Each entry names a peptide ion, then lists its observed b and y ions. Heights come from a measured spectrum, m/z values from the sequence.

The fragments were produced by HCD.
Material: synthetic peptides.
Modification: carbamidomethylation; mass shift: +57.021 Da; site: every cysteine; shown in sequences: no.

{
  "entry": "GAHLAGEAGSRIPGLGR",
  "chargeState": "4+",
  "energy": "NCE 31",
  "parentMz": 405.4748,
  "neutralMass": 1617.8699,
  "mz": [129.07, 175.12, 232.14, 250.15, 266.12, 318.66, 345.22, 379.21, 384.75, 402.25, 428.26, 450.25, 456.77, 492.29, 499.30, 504.25, 507.27, 556.81, 612.38, 636.31],
  "intensity": [2, 10, 5, 4, 15, 2, 3, 11, 3, 8, 17, 9, 100, 66, 21, 2, 13, 3, 3, 16],
  "ion": ["b2", "y1", "y2", "y5^2", "b3", "b7^2", "y3", "b4", "y7^2", "y4", "y8^2", "b5", "y9^2", "y10^2", "y5", "b11^2", "b6", "y11^2", "y6", "b7"]
}

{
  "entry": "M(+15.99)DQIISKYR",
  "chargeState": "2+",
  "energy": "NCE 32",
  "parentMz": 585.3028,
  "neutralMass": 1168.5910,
  "mz": [175.12, 263.07, 277.16, 333.70, 338.18, 390.24, 391.13, 454.27, 466.28, 498.25, 504.21, 511.79, 553.31, 617.30, 666.39, 704.33, 779.48, 832.42, 907.54, 995.49, 1022.56],
  "intensity": [9, 17, 1, 2, 11, 2, 39, 10, 8, 1, 14, 5, 100, 2, 68, 1, 34, 1, 15, 1, 8],
  "ion": ["y1", "b2", "y4^2", "y5^2", "y2", "y6^2", "b3", "y7^2", "y3", "b8^2", "b4", "y8^2", "y4", "b5", "y5", "b6", "y6", "b7", "y7", "b8", "y8"]
}

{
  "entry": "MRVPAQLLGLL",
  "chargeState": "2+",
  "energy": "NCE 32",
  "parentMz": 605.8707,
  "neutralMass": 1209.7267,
  "mz": [132.10, 245.19, 278.16, 288.15, 302.21, 342.19, 387.22, 398.73, 415.29, 455.27, 483.78, 540.32, 555.31, 683.37, 796.45, 824.52, 909.53, 923.59, 966.56, 1079.64],
  "intensity": [7, 12, 1, 3, 3, 12, 4, 24, 2, 6, 14, 2, 5, 33, 42, 1, 26, 1, 100, 12],
  "ion": ["y1", "y2", "b5^2", "b2", "y3", "b6^2", "b3", "b7^2", "y4", "b8^2", "b9^2", "b10^2", "b5", "b6", "b7", "y8", "b8", "y9", "b9", "b10"]
}

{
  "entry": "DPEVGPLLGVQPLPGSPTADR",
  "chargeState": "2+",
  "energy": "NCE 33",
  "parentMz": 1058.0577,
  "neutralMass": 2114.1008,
  "mz": [175.12, 213.09, 342.13, 441.20, 498.22, 559.28, 646.32, 703.34, 708.36, 800.39, 809.45, 821.44, 977.53, 1010.53, 1105.59, 1138.59, 1237.65, 1294.68, 1407.76, 1617.90, 1674.92],
  "intensity": [19, 15, 70, 15, 21, 20, 6, 6, 16, 70, 7, 18, 11, 100, 7, 36, 15, 96, 24, 15, 32],
  "ion": ["y1", "b2", "b3", "b4", "b5", "y5", "y6", "y7", "b7", "y8", "y16^2", "b8", "b10", "y10", "b11", "y11", "y12", "y13", "y14", "y16", "y17"]
}

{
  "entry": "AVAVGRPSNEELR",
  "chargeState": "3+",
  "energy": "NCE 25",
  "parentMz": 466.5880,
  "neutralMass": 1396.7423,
  "mz": [171.11, 175.12, 242.15, 277.67, 288.20, 341.22, 417.25, 422.71, 500.76, 529.27, 546.29, 554.34, 578.81, 612.32, 614.33, 660.33, 663.86, 747.36, 844.42],
  "intensity": [14, 1, 4, 1, 3, 1, 1, 1, 1, 16, 1, 1, 17, 1, 100, 1, 1, 1, 1],
  "ion": ["b2", "y1", "b3", "b6^2", "y2", "b4", "y3", "y7^2", "y8^2", "y9^2", "y4", "b6", "y10^2", "b12^2", "y11^2", "y5", "y12^2", "y6", "y7"]
}

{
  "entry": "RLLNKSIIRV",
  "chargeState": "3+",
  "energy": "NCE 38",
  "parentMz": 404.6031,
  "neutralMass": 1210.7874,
  "mz": [118.09, 270.19, 274.19, 356.73, 383.28, 387.27, 497.32, 500.36, 587.39, 625.41, 715.48],
  "intensity": [11, 64, 15, 7, 59, 57, 47, 62, 100, 19, 8],
  "ion": ["y1", "b2", "y2", "b6^2", "b3", "y3", "b4", "y4", "y5", "b5", "y6"]
}

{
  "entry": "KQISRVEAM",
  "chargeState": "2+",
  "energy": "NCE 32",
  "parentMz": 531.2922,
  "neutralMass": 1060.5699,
  "mz": [150.06, 221.10, 257.16, 307.19, 350.14, 356.73, 370.24, 421.25, 456.77, 457.28, 467.24, 605.31, 613.38, 692.34, 712.45, 805.42, 841.49, 912.53, 933.48],
  "intensity": [14, 8, 7, 1, 1, 1, 5, 12, 11, 5, 1, 4, 2, 35, 2, 100, 7, 5, 88],
  "ion": ["y1", "y2", "b2", "b5^2", "y3", "b6^2", "b3", "b7^2", "b8^2", "b4", "y8^2", "y5", "b5", "y6", "b6", "y7", "b7", "b8", "y8"]
}

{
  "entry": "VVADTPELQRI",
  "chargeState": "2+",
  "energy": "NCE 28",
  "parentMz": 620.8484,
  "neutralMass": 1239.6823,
  "mz": [199.14, 270.18, 288.20, 378.22, 385.21, 416.26, 428.75, 486.26, 486.26, 521.78, 529.35, 555.30, 571.31, 658.39, 712.35, 755.44, 856.49, 953.49, 971.52, 1042.55, 1141.62],
  "intensity": [46, 8, 3, 10, 5, 4, 5, 7, 7, 1, 6, 1, 2, 3, 1, 72, 32, 2, 29, 100, 5],
  "ion": ["b2", "b3", "y2", "y6^2", "b4", "y3", "y7^2", "b5", "y8^2", "y9^2", "y4", "b10^2", "y10^2", "y5", "b7", "y6", "y7", "b9", "y8", "y9", "y10"]
}

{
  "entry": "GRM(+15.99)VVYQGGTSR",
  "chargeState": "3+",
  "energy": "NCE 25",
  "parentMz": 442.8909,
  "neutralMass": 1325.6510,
  "mz": [175.12, 230.62, 262.15, 280.15, 303.15, 361.17, 361.69, 363.20, 384.69, 420.22, 425.72, 454.23, 460.23, 477.24, 559.30, 605.30, 722.37, 768.36, 850.42],
  "intensity": [2, 3, 3, 8, 3, 3, 10, 3, 5, 15, 4, 1, 25, 100, 61, 33, 22, 20, 2],
  "ion": ["y1", "b4^2", "y2", "b5^2", "y6^2", "b3", "b6^2", "y3", "y7^2", "y4", "b7^2", "b8^2", "b4", "y5", "b5", "y6", "b6", "y7", "b7"]
}

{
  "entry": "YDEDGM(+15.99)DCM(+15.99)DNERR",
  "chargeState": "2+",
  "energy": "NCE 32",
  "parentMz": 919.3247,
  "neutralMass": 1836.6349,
  "mz": [175.12, 279.10, 331.22, 408.14, 498.70, 574.31, 658.24, 780.28, 842.25, 996.40],
  "intensity": [45, 24, 53, 6, 70, 91, 100, 53, 24, 32],
  "ion": ["y1", "b2", "y2", "b3", "y7^2", "y4", "y10^2", "y12^2", "b7", "y7"]
}

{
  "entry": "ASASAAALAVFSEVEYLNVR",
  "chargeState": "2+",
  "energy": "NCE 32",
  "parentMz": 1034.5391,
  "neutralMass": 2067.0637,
  "mz": [159.08, 175.12, 230.11, 274.19, 388.18, 388.23, 459.22, 501.31, 530.26, 643.34, 664.38, 714.38, 793.42, 813.45, 892.49, 1021.53, 1108.56, 1255.63, 1354.70, 1425.74, 1538.82, 1609.86, 1680.85, 1680.90],
  "intensity": [4, 10, 5, 4, 5, 9, 12, 7, 12, 15, 18, 13, 14, 4, 20, 13, 51, 100, 71, 87, 49, 28, 19, 19],
  "ion": ["b2", "y1", "b3", "y2", "b5", "y3", "b6", "y4", "b7", "b8", "y5", "b9", "y6", "b10", "y7", "y8", "y9", "y10", "y11", "y12", "y13", "y14", "b17", "y15"]
}

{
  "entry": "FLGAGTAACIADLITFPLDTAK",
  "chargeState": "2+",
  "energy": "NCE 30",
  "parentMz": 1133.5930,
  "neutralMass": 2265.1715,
  "mz": [147.11, 261.16, 318.18, 319.20, 434.22, 644.36, 689.36, 791.43, 892.48, 1005.56, 1118.65, 1233.67, 1304.71, 1417.79, 1577.82, 1648.86],
  "intensity": [5, 6, 14, 6, 7, 100, 4, 19, 39, 17, 6, 12, 29, 12, 5, 6],
  "ion": ["y1", "b2", "b3", "y3", "y4", "y6", "b8", "y7", "y8", "y9", "y10", "y11", "y12", "y13", "y14", "y15"]
}